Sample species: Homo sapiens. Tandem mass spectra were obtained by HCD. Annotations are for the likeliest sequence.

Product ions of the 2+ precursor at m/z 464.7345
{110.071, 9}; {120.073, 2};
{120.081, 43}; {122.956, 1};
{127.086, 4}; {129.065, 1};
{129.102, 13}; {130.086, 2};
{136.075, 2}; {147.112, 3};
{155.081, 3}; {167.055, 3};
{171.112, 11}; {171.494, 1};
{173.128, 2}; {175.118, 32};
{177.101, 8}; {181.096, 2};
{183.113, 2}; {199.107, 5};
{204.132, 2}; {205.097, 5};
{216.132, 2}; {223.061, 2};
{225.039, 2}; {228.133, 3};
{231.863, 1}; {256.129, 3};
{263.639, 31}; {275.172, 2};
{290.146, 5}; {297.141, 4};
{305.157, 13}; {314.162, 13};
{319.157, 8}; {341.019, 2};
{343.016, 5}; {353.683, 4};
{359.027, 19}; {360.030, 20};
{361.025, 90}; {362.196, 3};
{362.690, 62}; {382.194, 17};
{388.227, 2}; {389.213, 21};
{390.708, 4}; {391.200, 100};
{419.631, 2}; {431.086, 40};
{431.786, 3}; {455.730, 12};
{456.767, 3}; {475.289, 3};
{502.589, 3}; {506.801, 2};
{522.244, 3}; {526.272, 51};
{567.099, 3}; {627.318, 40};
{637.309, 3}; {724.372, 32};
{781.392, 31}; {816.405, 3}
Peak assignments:
Imm-H: 110.071
Imm-F: 120.081
GP-CO internal: 127.086
GP internal: 155.081
PT-CO internal: 171.112
y1: 175.118
a2: 177.101
PT-H2O internal: 181.096
PT internal: 199.107
b2: 205.097
GPT internal: 256.129
y4++: 263.639
y2: 290.146
y5-H2O++: 305.157
y5++: 314.162
y6-H2O++: 353.683
y6++: 362.690
y7-H2O++: 382.194
y3: 389.213
y7++: 391.200
precursor-H2O++: 455.730
b5-H2O: 522.244
y4: 526.272
y5: 627.318
y6: 724.372
y7: 781.392
Candidate sequences:
1. FGPTHVN[+0.9840]R | 99%
Modified residues: deamidation on N7
Theoretical neutral mass: 927.4563 Da
Intensity explained: 68%
Cleavages seen: 7 of 7
Source protein: Radial spoke head protein 9 homolog (RSPH9, Q9H1X1)
Protein positions: 164-171